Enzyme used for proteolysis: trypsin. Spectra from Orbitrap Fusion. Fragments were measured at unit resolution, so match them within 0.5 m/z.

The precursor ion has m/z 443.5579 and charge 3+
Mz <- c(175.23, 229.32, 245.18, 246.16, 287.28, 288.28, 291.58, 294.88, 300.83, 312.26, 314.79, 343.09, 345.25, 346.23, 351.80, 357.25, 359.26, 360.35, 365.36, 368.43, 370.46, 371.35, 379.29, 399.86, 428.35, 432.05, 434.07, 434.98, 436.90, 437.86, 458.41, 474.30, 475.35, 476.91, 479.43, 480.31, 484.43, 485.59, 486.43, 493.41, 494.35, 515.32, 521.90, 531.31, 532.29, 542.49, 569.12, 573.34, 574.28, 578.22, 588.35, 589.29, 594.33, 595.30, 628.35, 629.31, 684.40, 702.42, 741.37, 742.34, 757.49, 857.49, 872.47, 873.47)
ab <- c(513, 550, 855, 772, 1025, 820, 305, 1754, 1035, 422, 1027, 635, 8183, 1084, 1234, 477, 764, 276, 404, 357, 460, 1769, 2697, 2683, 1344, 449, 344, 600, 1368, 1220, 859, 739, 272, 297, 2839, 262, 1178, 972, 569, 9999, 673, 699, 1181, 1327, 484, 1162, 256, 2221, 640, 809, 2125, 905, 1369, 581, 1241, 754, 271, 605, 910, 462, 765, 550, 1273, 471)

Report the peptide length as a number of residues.
12 residues long.

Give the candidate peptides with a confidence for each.
HLLDDFGGDLAR
ID confidence: 0.99
Could also be: none found

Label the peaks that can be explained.
175.23  y1
359.26  y3
474.30  y4
531.31  y5
588.35  y6
294.88  y6^2
368.43  y7^2
479.43  b4
594.33  b5
741.37  b6
371.35  b6^2
399.86  b7^2
428.35  b8^2
542.49  b10^2
578.22  b11^2
475.35  y4 isotope
480.31  b4 isotope
532.29  y5 isotope
589.29  y6 isotope
595.30  b5 isotope
742.34  b6 isotope

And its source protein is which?
DNA repair protein RecN (B2M23_09565, A0AAC9W3C2), residues 145 to 156; the same sequence is also encoded elsewhere (other genes: 1).

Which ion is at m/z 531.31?
m/z 531.31 is y5: the last 5 residues (GDLAR), charge 1+.

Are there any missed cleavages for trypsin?
It has none.